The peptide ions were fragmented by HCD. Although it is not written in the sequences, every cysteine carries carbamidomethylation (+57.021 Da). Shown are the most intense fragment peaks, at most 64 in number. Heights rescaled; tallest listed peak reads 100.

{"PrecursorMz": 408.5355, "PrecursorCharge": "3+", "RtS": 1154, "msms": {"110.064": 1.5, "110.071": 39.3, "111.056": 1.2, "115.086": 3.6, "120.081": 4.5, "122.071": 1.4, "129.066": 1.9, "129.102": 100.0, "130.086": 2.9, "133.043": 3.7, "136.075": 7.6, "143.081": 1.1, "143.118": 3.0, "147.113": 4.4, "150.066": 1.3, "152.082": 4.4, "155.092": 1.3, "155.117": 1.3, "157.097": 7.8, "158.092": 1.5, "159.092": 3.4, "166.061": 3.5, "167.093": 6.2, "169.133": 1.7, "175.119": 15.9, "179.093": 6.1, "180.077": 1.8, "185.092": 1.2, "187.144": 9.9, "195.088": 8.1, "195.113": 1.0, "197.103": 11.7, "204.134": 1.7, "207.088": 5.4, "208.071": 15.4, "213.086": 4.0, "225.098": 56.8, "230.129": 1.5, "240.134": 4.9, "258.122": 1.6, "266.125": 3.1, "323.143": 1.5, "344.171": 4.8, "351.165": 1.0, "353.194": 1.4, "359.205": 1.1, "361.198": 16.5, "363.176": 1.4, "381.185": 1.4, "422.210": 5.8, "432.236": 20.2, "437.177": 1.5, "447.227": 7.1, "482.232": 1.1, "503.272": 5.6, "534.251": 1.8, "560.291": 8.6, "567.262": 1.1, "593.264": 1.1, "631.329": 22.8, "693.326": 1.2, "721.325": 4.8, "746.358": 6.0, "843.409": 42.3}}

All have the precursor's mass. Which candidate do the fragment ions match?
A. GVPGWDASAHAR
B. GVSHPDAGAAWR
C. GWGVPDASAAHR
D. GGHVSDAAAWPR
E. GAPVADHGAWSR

The answer is B, GVSHPDAGAAWR. The b and y ions that match come to 3 for A, 14 for B, 1 for C, 1 for D and 2 for E.

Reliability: confident, 99%
Fragment matches:
110.071,imm. H
115.086,internal AA-CO
129.066,internal AG
129.102,a2
143.081,internal AA
157.097,b2
158.092,y1-NH3
159.092,imm. W
175.119,y1
185.092,internal PD-CO
197.103,internal SH-CO
207.088,internal SH-H2O
213.086,internal PD
225.098,internal SH
230.129,internal AW-CO
258.122,internal AW
344.171,y2-NH3
353.194,a4
361.198,y2
363.176,b4-H2O
381.185,b4
422.210,y8++
432.236,y3
437.177,internal SHPD
503.272,y4
534.251,y10++
560.291,y5
593.264,b6
631.329,y6
693.326,a8
721.325,b8
746.358,y7
843.409,y8